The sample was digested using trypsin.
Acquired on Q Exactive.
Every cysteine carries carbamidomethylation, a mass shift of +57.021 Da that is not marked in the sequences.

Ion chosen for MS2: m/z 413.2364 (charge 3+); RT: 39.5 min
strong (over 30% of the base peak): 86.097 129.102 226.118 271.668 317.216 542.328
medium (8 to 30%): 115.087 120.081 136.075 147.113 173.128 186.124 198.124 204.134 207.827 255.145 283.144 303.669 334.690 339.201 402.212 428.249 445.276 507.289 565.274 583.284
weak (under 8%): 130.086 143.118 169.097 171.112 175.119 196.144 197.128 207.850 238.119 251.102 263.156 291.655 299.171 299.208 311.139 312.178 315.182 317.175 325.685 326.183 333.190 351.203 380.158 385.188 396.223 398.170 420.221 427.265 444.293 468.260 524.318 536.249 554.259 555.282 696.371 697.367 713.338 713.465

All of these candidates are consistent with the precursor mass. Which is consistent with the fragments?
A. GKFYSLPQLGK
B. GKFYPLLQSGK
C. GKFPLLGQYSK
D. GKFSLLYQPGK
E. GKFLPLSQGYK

Option A, GKFYSLPQLGK. Match counts for b and y ions: 10 for A, 4 for B, 3 for C, 5 for D and 3 for E.

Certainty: 95%
Peak annotations: y1 147.113; y2 204.134; y3 317.216; y4 445.276; y5 542.328; y5(2+) 271.668; b2 186.124; b3 333.190; b5 583.284; b6 696.371; y1-H2O 129.102; y1-NH3 130.086; y3-H2O 299.208; y4-H2O 427.265; y4-NH3 428.249; y5-NH3(2+) 263.156; b2-NH3 169.097; b3-H2O 315.182; b5-H2O 565.274; b5-H2O(2+) 283.144; internal-LG-CO 143.118; internal-LG 171.112; internal-PQ-CO 198.124; internal-PQ 226.118; internal-YS 251.102; internal-QLG 299.171; internal-FY 311.139; internal-LPQ 339.201; internal-FYS-H2O 380.158; internal-PQLG 396.223; internal-FYS 398.170; L/I immonium 86.097; F immonium 120.081; Y immonium 136.075